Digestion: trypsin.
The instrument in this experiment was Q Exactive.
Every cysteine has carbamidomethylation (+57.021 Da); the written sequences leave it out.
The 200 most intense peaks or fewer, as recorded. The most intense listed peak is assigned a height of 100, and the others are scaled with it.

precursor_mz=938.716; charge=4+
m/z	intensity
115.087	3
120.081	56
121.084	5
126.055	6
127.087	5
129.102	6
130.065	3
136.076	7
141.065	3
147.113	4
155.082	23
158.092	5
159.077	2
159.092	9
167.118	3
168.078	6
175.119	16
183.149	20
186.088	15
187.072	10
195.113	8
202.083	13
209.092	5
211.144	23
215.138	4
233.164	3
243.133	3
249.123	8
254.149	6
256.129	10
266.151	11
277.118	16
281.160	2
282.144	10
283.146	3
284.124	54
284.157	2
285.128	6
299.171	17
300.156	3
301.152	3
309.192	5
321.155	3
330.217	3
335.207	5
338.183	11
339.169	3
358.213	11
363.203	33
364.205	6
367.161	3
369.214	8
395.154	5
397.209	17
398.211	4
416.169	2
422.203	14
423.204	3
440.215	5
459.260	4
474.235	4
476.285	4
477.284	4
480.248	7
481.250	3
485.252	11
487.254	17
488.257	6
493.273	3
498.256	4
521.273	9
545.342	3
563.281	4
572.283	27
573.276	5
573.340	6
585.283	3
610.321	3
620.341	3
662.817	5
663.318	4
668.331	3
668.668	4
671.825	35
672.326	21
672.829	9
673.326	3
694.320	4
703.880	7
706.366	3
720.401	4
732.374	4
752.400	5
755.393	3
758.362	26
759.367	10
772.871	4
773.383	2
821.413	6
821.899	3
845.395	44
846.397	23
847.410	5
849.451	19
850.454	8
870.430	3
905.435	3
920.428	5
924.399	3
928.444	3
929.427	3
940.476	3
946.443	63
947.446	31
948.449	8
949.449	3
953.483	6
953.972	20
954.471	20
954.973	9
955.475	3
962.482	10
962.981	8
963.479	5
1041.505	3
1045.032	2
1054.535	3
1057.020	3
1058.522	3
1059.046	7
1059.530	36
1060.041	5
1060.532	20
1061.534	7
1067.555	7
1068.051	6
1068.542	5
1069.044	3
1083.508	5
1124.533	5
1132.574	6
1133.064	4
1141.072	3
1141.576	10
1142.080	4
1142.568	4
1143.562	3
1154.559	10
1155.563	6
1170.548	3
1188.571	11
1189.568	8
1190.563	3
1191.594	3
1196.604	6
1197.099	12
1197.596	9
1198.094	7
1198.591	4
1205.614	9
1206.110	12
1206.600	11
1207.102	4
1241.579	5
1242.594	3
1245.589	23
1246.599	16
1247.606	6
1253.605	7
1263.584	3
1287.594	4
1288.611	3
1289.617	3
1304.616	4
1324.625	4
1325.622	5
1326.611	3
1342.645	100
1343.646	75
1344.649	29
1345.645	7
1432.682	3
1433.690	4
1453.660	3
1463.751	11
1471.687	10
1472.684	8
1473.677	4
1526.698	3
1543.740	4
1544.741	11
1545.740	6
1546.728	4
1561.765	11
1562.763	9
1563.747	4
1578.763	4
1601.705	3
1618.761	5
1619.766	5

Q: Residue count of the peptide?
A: The peptide has 33 residues.

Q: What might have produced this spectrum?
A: QGLGTVAQDRDYKEPPPAPLFEPGELTSWSFYR, 0.99

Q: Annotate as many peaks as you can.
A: y1 at 175.119 | y2 at 338.183 | y3 at 485.252 | y4 at 572.283 | y5 at 758.362 | y6 at 845.395 | y7 at 946.443 | y8 at 1059.530 | y9 at 1188.571 | y10 at 1245.589 | y11 at 1342.645 | y11++ at 671.825 | y12 at 1471.687 | y13 at 1618.761 | b2 at 186.088 | b3 at 299.171 | b9 at 870.430 | b12 at 1304.616 | b14 at 1561.765 | b18++ at 962.482 | b20++ at 1067.555 | b22++ at 1205.614 | y2-NH3 at 321.155 | y11-H2O at 1324.625 | y11-NH3 at 1325.622 | y11-H2O++ at 662.817 | b2-H2O at 168.078 | b3-H2O at 281.160 | b3-NH3 at 282.144 | b4-NH3 at 339.169 | b5-NH3 at 440.215 | b7-NH3 at 610.321 | b11-NH3 at 1124.533 | b12-NH3 at 1287.594 | b14-H2O at 1543.740 | b14-NH3 at 1544.741 | b14-NH3++ at 772.871 | b18-H2O++ at 953.483 | b18-NH3++ at 953.972 | b20-NH3++ at 1059.046 | b21-NH3++ at 1132.574 | b22-H2O++ at 1196.604 | b22-NH3++ at 1197.099 | a2 at 158.092 | internal-PG-CO at 127.087 | internal-GT-H2O at 141.065 | internal-PG at 155.082 | internal-GT at 159.077 | internal-PP-CO at 167.118 | internal-PL-CO at 183.149 | internal-GE at 187.072 | internal-PP at 195.113 | internal-PL at 211.144 | internal-LT at 215.138 | internal-EL at 243.133 | internal-FE-CO at 249.123 | internal-PPA at 266.151 | internal-FE at 277.118 | internal-EPG at 284.124 | internal-GEL at 300.156 | internal-PLF at 358.213 | internal-PPPA at 363.203 | internal-PGEL at 397.209 | internal-PPAPL at 476.285 | internal-PLFE at 487.254 | internal-PGELT at 498.256 | internal-PPPAPL at 573.340 | imm. F at 120.081 | imm. Y at 136.076 | imm. W at 159.092 | imm. F isotope at 121.084 | b3-NH3 isotope at 283.146 | internal-EPG isotope at 285.128 | internal-PPPA isotope at 364.205 | internal-PGEL isotope at 398.211 | internal-PLFE isotope at 488.257 | y11-H2O++ isotope at 663.318 | y11++ isotope at 672.326 | y11++ 2nd isotope at 672.829 | y11++ 3rd isotope at 673.326 | y5 isotope at 759.367 | y6 isotope at 846.397 | y7 isotope at 947.446 | y7 2nd isotope at 948.449 | y7 3rd isotope at 949.449 | b18-NH3++ isotope at 954.471 | b18-NH3++ 2nd isotope at 954.973 | b18-NH3++ 3rd isotope at 955.475 | b18++ isotope at 962.981 | b18++ 2nd isotope at 963.479 | y8 isotope at 1060.532 | y8 2nd isotope at 1061.534 | b20++ isotope at 1068.051 | y9 isotope at 1189.568 | y9 2nd isotope at 1190.563 | b22-NH3++ isotope at 1197.596 | b22-NH3++ 2nd isotope at 1198.094 | b22-NH3++ 3rd isotope at 1198.591 | b22++ isotope at 1206.110 | y10 isotope at 1246.599 | y10 2nd isotope at 1247.606 | y11 isotope at 1343.646 | y11 2nd isotope at 1344.649 | y11 3rd isotope at 1345.645 | y12 isotope at 1472.684 | y12 2nd isotope at 1473.677 | b14-NH3 isotope at 1545.740 | b14 isotope at 1562.763 | y13 isotope at 1619.766

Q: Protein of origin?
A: Plasma membrane major intrinsic protein (PIP1, Q1PCE6), residues 19 to 51.

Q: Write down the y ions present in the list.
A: y1, y2, y3, y4, y5, y6, y7, y8, y9, y10, y11, y12 and y13.

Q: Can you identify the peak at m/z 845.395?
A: mz=845.395; ion=y6; description=the last 6 residues (SWSFYR), charge 1+

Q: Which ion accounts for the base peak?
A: m/z 1342.645 is y11: the last 11 residues (PGELTSWSFYR), charge 1+.